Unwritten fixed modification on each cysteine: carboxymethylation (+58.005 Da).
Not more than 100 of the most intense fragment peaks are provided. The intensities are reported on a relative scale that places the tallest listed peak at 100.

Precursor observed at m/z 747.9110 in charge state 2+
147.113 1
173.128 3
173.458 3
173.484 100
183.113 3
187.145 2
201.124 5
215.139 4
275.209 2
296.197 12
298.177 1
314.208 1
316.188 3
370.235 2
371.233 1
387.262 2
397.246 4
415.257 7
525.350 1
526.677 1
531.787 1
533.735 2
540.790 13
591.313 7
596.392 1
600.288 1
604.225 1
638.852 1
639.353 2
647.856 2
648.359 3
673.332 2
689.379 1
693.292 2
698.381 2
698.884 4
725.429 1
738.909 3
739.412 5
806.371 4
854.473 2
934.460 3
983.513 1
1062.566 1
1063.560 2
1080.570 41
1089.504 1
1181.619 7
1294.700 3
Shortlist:
* VTLTPEEEAHLKK	very strong
PTMs: none
Calculated monoisotopic mass: 1493.8090 Da
Matched intensity: 55%
Cleavages seen: 11 of 12
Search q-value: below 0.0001
Observed mass: 1493.807 Da
Interpreted peaks: 147.11 y1, 173.13 a2, 183.11 b2-18, 187.15 TL-28 internal, 201.12 b2, 215.14 TL internal, 275.21 y2, 296.20 b3-18, 298.18 TLT-18 internal, 314.21 b3, 316.19 TLT internal, 387.26 a4, 397.25 b4-18, 415.26 b4, 525.35 y4, 531.79 y9-18^2+, 540.79 y9^2+, 591.31 y10^2+, 596.39 y5, 638.85 y11-18^2+, 647.86 y11^2+, 648.36 y11^2+ isotope, 689.38 y12-18^2+, 698.38 y12^2+, 698.88 y12^2+ isotope, 725.43 y6, 738.91 parent-18^2+, 739.41 parent-18^2+ isotope, 854.47 y7, 983.51 y8, 1062.57 y9-18, 1063.56 y9-18 isotope, 1080.57 y9, 1181.62 y10, 1294.70 y11

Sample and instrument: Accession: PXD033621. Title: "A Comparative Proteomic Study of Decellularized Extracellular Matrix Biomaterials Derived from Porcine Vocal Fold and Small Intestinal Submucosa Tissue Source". Sample origin: Sus scrofa. Conditions of this sample: material: vocal fold; treatment: native (not decellularized). Proteins were cut into peptides with trypsin. The instrument used was Orbitrap Fusion.